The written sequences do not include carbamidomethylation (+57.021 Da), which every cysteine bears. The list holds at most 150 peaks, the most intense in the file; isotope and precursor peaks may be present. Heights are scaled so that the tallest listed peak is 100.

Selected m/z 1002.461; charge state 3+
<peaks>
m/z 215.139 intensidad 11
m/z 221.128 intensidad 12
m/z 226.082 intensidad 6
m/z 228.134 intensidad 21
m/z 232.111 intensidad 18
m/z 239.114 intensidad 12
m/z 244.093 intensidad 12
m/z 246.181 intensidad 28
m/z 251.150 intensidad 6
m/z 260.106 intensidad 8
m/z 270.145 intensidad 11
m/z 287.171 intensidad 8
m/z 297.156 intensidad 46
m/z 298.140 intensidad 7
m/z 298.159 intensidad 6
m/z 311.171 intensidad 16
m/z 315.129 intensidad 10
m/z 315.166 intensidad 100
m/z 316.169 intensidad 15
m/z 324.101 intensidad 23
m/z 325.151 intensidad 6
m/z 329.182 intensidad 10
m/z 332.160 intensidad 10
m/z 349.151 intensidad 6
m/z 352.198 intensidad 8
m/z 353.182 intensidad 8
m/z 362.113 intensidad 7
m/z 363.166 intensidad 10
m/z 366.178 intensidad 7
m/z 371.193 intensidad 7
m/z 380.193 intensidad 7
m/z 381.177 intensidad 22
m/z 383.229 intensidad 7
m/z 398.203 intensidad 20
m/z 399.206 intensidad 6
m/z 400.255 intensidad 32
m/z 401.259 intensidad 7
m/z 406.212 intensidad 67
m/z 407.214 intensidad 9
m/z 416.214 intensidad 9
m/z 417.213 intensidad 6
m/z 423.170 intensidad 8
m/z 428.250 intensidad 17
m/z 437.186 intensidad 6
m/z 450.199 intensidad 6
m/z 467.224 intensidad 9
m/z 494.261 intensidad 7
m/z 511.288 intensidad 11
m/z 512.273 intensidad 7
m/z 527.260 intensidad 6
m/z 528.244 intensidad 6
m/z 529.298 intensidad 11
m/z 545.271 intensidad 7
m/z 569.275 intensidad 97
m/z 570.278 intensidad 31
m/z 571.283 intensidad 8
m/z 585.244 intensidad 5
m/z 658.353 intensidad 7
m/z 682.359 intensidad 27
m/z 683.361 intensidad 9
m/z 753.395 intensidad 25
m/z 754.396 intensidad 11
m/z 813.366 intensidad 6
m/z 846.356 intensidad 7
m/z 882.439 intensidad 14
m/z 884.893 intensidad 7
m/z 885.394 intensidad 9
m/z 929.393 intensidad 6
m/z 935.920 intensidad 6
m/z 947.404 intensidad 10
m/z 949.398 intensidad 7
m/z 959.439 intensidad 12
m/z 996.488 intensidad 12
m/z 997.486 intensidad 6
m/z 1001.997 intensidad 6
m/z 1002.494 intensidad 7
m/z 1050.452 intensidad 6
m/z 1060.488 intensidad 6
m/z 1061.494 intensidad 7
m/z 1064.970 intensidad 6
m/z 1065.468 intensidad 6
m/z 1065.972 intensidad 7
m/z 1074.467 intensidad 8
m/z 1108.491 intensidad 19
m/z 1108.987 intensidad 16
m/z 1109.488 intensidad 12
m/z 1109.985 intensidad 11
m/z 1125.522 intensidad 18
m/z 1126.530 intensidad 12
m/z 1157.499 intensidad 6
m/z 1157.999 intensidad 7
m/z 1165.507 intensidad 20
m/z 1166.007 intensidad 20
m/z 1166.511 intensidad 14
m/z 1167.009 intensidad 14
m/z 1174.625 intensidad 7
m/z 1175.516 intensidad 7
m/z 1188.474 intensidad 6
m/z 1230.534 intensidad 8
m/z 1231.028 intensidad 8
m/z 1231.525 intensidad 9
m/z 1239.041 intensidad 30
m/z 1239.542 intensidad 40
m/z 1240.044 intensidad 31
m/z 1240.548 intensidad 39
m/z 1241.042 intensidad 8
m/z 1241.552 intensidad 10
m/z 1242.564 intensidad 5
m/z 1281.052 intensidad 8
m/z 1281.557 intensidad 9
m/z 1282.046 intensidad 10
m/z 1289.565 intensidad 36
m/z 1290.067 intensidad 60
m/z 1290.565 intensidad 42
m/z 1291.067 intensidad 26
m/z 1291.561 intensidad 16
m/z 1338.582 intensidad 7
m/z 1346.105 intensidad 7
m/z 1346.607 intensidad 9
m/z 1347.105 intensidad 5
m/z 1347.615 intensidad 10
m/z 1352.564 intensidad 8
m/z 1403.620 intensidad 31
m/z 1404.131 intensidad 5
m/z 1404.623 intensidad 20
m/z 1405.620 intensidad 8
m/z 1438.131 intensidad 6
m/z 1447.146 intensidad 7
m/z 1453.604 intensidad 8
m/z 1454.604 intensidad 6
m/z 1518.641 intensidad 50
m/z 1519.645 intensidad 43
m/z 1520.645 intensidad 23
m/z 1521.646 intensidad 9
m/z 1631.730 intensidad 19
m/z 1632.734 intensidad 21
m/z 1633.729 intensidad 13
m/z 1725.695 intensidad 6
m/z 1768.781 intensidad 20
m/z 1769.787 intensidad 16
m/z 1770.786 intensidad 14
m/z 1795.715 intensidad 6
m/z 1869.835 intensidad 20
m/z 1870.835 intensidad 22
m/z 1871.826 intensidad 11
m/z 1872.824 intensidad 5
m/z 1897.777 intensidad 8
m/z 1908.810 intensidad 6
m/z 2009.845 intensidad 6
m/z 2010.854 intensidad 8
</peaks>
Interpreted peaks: y2 246.18, y3 406.21, y4 569.28, y5 682.36, y6 753.40, y7 882.44, y8 996.49, y9 1125.52, y11 1403.62, y12 1518.64, y13 1631.73, y14 1768.78, y14++ 884.89, y15 1869.84, y17++ 1064.97, y18++ 1108.49, y19++ 1165.51, y20++ 1239.04, y21++ 1289.57, y22++ 1346.11, b3 315.17, b4 428.25, b5 529.30, y20-NH3++ 1230.53, y21-NH3++ 1281.05, y24-NH3++ 1438.13, b3-H2O 297.16, b3-NH3 298.14, b5-H2O 511.29, b5-NH3 512.27, b6-H2O 658.35, a3 287.17, a4 400.26, LT internal 215.14, EN-H2O internal 226.08, NL internal 228.13, CV-CO internal 232.11, TH internal 239.11, EN internal 244.09, HI internal 251.15, CV internal 260.11, NLT-H2O internal 311.17, NEA internal 315.13, YC internal 324.10, NLT internal 329.18, FNS internal 349.15, THI internal 352.20, NSC internal 362.11, TFN internal 363.17, HID internal 366.18, SNLT internal 416.21, YCV internal 423.17, IYC internal 437.19, TFNS internal 450.20, THID internal 467.22, b3-H2O 13C 298.16, b3 13C 316.17, a4 13C 401.26, y3 13C 407.21, y4 13C 570.28, y4 13C2 571.28, y5 13C 683.36, y6 13C 754.40, y14++ 13C 885.39, y8 13C 997.49, y17++ 13C 1065.47, y17++ 13C2 1065.97, y18++ 13C 1108.99, y18++ 13C2 1109.49, y18++ 13C3 1109.99, y9 13C 1126.53, y19++ 13C 1166.01, y19++ 13C2 1166.51, y19++ 13C3 1167.01, y20-NH3++ 13C 1231.03, y20-NH3++ 13C2 1231.53, y20++ 13C 1239.54, y20++ 13C2 1240.04, y20++ 13C3 1240.55, y21-NH3++ 13C 1281.56, y21++ 13C 1290.07, y21++ 13C2 1290.57, y21++ 13C3 1291.07, y22++ 13C 1346.61, y22++ 13C2 1347.11, y22++ 13C3 1347.62, y11 13C 1404.62, y11 13C2 1405.62, y12 13C 1519.65, y12 13C2 1520.65, y12 13C3 1521.65, y13 13C 1632.73, y13 13C2 1633.73, y14 13C 1769.79, y14 13C2 1770.79, y15 13C 1870.84, y15 13C2 1871.83, y15 13C3 1872.82
Suggested sequence: LSNLTFNSCVTHIDYDENEAIYCVK
Confidence in the match: very high
Modifications: only the fixed ones | Elemental formula: C130H197N33O45S2 | Monoisotopic mass: 3004.3583 Da | Bonds covered: 19 of 24 | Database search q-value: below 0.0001 | Species: Aliivibrio salmonicida | Precursor neutral mass: 3004.361 Da | Order not fixed by the main ion series: L1-N3, C9-V10, Y15-D16, V24-K25

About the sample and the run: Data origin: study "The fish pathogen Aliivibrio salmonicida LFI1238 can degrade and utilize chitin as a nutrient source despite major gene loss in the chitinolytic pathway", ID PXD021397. The sample was obtained from Aliivibrio salmonicida LFI1238. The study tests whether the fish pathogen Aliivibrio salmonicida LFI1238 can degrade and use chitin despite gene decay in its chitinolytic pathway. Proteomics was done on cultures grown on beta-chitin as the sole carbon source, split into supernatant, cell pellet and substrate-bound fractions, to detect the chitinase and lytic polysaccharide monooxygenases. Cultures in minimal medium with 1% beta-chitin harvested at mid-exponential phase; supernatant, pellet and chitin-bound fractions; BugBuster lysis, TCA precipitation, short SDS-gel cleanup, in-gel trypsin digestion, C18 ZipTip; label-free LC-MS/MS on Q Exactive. Sample conditions: strain: LFI1238; medium: minimal medium with 1% beta-chitin as sole carbon source; time: mid-exponential phase. Digestion: trypsin. Setup: Q Exactive, HCD.